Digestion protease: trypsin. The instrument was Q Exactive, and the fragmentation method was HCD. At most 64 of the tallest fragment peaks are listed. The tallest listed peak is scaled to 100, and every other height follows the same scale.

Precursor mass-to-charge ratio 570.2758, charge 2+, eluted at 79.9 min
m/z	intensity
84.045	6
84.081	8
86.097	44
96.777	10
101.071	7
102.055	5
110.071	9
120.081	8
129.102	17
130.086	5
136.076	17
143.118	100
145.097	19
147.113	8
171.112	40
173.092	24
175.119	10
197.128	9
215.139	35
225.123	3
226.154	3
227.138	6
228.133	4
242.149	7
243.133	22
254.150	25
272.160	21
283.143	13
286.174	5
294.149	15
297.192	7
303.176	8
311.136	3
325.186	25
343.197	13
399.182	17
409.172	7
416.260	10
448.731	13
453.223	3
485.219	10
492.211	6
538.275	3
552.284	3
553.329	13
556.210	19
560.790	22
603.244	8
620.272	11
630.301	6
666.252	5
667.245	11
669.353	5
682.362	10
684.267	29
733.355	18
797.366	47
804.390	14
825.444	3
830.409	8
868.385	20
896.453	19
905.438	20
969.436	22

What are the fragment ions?
147.113 (y1 +K), 294.149 (y2 +M(+15.99)), 409.172 (y3 +D), 556.210 (y4 +M(+15.99)), 684.267 (y5 +Q), 399.182 (y6++ +L), 868.385 (y7 +A), 969.436 (y8 +T), 485.219 (y8++), 171.112 (b2 +GI), 272.160 (b3 +T), 343.197 (b4 +A), 129.102 (y1-H2O), 130.086 (y1-NH3), 492.211 (y4-CH4SO), 620.272 (y5-CH4SO), 666.252 (y5-H2O), 667.245 (y5-NH3), 733.355 (y6-CH4SO), 804.390 (y7-CH4SO), 905.438 (y8-CH4SO), 453.223 (y8-CH4SO++), 254.150 (b3-H2O), 325.186 (b4-H2O), 143.118 (a2), 538.275 (prec-CH4SO++), 145.097 (internal TA-CO), 173.092 (internal TA), 197.128 (internal IT-H2O), 215.139 (internal IT), 242.149 (internal LQ), 286.174 (internal ITA), 84.045 (imm(Q-NH3)), 84.081 (imm(K-NH3)), 86.097 (imm(L/I)), 101.071 (imm(Q))

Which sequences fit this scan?
- GITALQM(+15.99)DM(+15.99)K [99%]

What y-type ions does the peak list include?
y1, y2, y3, y4, y5, y6, y7 and y8.

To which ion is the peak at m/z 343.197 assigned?
The signal at m/z 343.197 is annotated b4: the first 4 residues (GITA), charge 1+.